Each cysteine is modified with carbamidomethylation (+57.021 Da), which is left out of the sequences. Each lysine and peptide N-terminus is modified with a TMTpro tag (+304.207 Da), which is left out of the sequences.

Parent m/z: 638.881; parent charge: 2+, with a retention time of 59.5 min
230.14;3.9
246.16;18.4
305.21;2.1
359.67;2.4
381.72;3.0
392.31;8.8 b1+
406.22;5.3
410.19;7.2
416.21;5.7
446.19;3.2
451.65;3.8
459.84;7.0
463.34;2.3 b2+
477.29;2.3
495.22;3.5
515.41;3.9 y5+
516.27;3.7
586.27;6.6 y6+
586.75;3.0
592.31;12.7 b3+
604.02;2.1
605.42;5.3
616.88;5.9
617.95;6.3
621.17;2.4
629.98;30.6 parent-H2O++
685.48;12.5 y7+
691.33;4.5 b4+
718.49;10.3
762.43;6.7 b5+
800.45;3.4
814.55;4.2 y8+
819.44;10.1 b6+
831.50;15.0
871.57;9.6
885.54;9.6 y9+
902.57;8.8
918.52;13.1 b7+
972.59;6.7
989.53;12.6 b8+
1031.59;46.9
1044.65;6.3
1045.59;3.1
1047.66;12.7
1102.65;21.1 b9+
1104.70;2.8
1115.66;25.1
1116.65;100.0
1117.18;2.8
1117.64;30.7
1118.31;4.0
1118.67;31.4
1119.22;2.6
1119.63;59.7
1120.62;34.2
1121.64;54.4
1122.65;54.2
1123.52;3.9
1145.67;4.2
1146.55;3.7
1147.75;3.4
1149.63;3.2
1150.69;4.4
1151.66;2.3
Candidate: SAEVAGVALR 99%
Formula: C49[13C]7H98N14[15N]2O17
Calculated monoisotopic mass: 1275.7471 Da
Explained intensity: 20%
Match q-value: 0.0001
Protein match: Starvation sensing protein RspB (KY5_0710, A0A291Q2J5)
Location: 308-317

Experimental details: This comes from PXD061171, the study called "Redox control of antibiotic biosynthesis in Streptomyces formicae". In terms of species, the sample is from Streptomyces formicae. Sample details: material: whole-cell biomass; medium: SFM agar; time: 5 days growth. Enzyme used for proteolysis: trypsin. Mass spectrometer: Orbitrap Eclipse. Fragmentation method: CID. Fragments were measured at unit resolution, so match them within 0.5 m/z.